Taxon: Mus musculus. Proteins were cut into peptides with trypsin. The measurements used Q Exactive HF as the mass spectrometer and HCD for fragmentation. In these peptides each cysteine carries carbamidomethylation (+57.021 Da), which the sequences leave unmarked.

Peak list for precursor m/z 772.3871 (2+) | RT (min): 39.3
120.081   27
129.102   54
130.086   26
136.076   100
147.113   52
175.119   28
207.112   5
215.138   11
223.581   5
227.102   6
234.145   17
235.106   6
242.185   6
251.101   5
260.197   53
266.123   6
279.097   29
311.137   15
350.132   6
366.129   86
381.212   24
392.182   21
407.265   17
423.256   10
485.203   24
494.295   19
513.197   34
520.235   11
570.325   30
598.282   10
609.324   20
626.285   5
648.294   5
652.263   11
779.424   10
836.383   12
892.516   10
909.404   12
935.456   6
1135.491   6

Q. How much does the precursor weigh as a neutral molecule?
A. 1542.760 Da, found by subtracting 1.00728 from the m/z and multiplying the difference by 2.

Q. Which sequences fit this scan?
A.
- EEQHQLAVN(+0.98)AYLK, 0.99

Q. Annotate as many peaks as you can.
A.
- 147.113: y_1
- 260.197: y_2
- 423.256: y_3
- 494.295: y_4
- 609.324: y_5
- 779.424: y_7
- 892.516: y_8
- 652.263: b_5
- 836.383: b_7
- 935.456: b_8
- 129.102: y_1-18
- 130.086: y_1-17
- 242.185: y_2-18
- 350.132: internal N(+0.98)AY
- 136.076: immonium Y

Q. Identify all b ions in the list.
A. b5, b7 and b8.